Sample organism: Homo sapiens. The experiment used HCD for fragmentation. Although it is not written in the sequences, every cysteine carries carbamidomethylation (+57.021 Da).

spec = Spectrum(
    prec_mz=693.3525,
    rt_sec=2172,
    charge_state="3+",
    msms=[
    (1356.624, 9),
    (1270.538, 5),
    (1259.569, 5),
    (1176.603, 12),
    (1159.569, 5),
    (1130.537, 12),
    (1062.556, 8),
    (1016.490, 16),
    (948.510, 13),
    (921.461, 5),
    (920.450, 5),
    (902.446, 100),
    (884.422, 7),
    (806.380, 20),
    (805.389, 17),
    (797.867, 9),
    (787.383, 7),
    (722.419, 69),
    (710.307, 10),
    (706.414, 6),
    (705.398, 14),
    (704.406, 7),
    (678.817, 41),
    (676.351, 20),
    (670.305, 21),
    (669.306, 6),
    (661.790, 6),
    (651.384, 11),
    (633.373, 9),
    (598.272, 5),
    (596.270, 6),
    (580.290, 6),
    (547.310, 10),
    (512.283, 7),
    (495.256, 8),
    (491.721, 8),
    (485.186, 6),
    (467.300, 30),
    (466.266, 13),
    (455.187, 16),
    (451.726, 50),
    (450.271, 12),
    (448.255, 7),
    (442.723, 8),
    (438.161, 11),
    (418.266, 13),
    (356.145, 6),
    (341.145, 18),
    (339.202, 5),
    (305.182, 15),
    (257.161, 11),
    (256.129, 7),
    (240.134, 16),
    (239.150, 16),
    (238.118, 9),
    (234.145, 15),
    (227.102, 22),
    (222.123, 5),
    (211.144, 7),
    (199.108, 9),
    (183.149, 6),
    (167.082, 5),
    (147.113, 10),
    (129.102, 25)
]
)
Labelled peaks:
* 147.113 = y_1 +K
* 234.145 = y_2 +S
* 305.182 = y_3 +A
* 418.266 = y_4 +L
* 547.310 = y_5 +E
* 676.351 = y_6 +E
* 805.389 = y_7 +E
* 902.446 = y_8 +P
* 451.726 = y_8^2+
* 1016.490 = y_9 +N
* 1130.537 = y_10 +N
* 1259.569 = y_11 +E
* 1356.624 = y_12 +P
* 678.817 = y_12^2+
* 806.380 = y_15^2+ +PSA
* 257.161 = b_2 +KQ
* 467.300 = b_4 +PL
* 651.384 = b_6 +PS
* 722.419 = b_7 +A
* 948.510 = b_9 +PE
* 1062.556 = b_10 +N
* 1176.603 = b_11 +N
* 129.102 = y_1-H2O
* 787.383 = y_7-H2O
* 442.723 = y_8-H2O^2+
* 670.305 = y_12-NH3^2+
* 797.867 = y_15-NH3^2+
* 239.150 = b_2-H2O
* 240.134 = b_2-NH3
* 450.271 = b_4-NH3
* 633.373 = b_6-H2O
* 704.406 = b_7-H2O
* 705.398 = b_7-NH3
* 1159.569 = b_11-NH3
* 580.290 = b_11-NH3^2+
* 183.149 = internal-PL-CO
* 199.108 = internal-PE-CO
* 211.144 = internal-PL
* 227.102 = internal-PE
* 238.118 = internal-PSA-H2O
* 256.129 = internal-PSA
* 339.202 = internal-QPL
* 341.145 = internal-PEN
* 356.145 = internal-PEE
* 455.187 = internal-PENN
* 466.266 = internal-PLPSA
* 485.186 = internal-PEEE
* 596.270 = internal-PSAPEN
* 598.272 = internal-PEEEL
* 669.306 = internal-PEEELA
Proposed peptide: KQPLPSAPENNPEEELASK, probability 99%
PTMs: none | Calculated mass: 2077.0328 Da | From protein: Aurora kinase A (AURKA, O14965) | Protein positions: 99-117 | Organism: Homo sapiens